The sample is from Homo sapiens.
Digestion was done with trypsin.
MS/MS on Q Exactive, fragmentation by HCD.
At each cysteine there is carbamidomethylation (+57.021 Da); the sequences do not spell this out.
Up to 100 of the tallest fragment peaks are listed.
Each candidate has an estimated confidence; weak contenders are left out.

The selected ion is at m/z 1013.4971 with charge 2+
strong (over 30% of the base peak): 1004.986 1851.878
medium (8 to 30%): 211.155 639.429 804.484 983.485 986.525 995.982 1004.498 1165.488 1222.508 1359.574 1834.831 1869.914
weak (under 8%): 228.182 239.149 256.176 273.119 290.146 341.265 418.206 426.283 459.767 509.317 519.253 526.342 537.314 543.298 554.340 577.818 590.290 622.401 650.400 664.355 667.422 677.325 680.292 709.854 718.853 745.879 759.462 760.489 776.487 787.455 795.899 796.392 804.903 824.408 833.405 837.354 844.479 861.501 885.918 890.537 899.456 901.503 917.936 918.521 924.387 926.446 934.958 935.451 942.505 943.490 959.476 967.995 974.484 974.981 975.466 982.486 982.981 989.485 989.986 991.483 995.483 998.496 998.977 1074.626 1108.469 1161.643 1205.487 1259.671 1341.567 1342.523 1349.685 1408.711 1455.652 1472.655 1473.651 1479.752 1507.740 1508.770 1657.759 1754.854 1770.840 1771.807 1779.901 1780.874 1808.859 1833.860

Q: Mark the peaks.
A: {"228.182": "a2", "239.149": "b2-NH3", "256.176": "b2", "273.119": "y2-NH3", "290.146": "y2", "341.265": "a3", "418.206": "y4", "426.283": "b4", "519.253": "y5", "537.314": "b5-NH3", "543.298": "b11-NH3(2+)", "554.340": "b5", "590.290": "y6", "639.429": "a6", "650.400": "b6-NH3", "667.422": "b6", "677.325": "y7", "680.292": "y14(2+)", "709.854": "b14-H2O(2+)", "718.853": "b14(2+)", "776.487": "a7", "787.455": "b7-NH3", "795.899": "b16-H2O(2+)", "796.392": "b16-NH3(2+)", "804.484": "b7", "804.903": "b16(2+)", "824.408": "b17-H2O(2+)", "833.405": "b17(2+)", "837.354": "y8", "844.479": "b8-NH3", "861.501": "b8", "885.918": "y18(2+)", "890.537": "a9", "901.503": "b9-NH3", "917.936": "b19-NH3(2+)", "918.521": "b9", "924.387": "y9", "926.446": "b19(2+)", "935.451": "y19(2+)", "1004.498": "prec-H2O(2+)", "1004.986": "prec-NH3(2+)", "1108.469": "y11", "1165.488": "y12", "1205.487": "y13-NH3", "1222.508": "y13", "1341.567": "y14-H2O", "1342.523": "y14-NH3", "1349.685": "b13", "1359.574": "y14", "1455.652": "y15-NH3", "1472.655": "y15", "1473.651": "y15 13C", "1479.752": "a15", "1507.740": "b15", "1657.759": "y17", "1770.840": "y18", "1833.860": "b19-H2O", "1834.831": "b19-NH3", "1851.878": "b19", "1869.914": "y19"}

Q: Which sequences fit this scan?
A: RVLGQLHGGPSSCSATGADR
Reliability: near certain, 99%